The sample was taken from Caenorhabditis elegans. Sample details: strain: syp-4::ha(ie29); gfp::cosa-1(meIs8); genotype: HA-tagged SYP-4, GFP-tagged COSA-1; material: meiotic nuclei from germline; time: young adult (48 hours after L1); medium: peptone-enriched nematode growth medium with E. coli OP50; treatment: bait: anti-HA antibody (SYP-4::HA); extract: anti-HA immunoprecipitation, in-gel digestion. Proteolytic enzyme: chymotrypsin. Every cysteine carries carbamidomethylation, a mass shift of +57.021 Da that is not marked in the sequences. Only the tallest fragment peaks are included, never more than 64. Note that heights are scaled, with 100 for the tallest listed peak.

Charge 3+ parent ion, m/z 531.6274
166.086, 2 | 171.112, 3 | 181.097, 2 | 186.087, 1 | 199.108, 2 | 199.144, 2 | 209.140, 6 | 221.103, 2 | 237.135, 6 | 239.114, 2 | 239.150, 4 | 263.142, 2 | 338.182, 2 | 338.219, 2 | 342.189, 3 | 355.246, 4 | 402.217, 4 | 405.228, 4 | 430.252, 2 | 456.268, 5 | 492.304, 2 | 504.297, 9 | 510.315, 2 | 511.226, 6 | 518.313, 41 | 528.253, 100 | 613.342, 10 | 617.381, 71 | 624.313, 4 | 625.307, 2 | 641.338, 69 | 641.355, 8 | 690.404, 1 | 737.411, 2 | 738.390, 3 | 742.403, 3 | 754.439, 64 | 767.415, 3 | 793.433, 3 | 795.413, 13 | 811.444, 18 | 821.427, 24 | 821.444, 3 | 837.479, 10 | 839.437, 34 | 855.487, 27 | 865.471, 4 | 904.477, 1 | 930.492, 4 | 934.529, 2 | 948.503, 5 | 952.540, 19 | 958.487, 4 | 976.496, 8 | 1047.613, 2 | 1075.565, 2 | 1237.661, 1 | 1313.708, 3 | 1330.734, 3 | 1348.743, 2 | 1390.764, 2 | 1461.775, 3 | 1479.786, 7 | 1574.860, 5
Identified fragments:
- y2+, 263.142
- y4+, 518.313
- y5+, 617.381
- y6+, 754.439
- y7+, 855.487
- y8+, 952.540
- b2+, 186.087
- b3+, 342.189
- b5+, 528.253
- b6+, 641.338
- b7+, 738.390
- b8+, 839.437
- b9+, 976.496
- b10+, 1075.565
- b12+, 1330.734
- b13+, 1461.775
- y3-NH3+, 402.217
- y6-NH3+, 737.411
- y7-H2O+, 837.479
- y8-H2O+, 934.529
- y9-H2O+, 1047.613
- y12-NH3+, 1390.764
- b5-NH3+, 511.226
- b6-NH3+, 624.313
- b8-H2O+, 821.427
- b9-H2O+, 958.487
- b12-NH3+, 1313.708
- a6+, 613.342
- a8+, 811.444
- a9+, 948.503
- int. PT-CO, 171.112
- int. PT-H2O, 181.097
- int. PT, 199.108
- int. VV, 199.144
- int. HV-CO, 209.140
- int. TH-H2O, 221.103
- int. HV, 237.135
- int. TH, 239.114
- int. THV, 338.182
- int. VVR, 355.246
- int. HVVR, 492.304
- int. PTHVVR, 690.404
Putative peptide: NARADLPTHVVRML (high)
Modifications: none
Formula: C68H117N23O19S
Mass error: -0.8 ppm
Explained intensity: 87%
Backbone bonds with an ion: 10 of 13
Species: Caenorhabditis elegans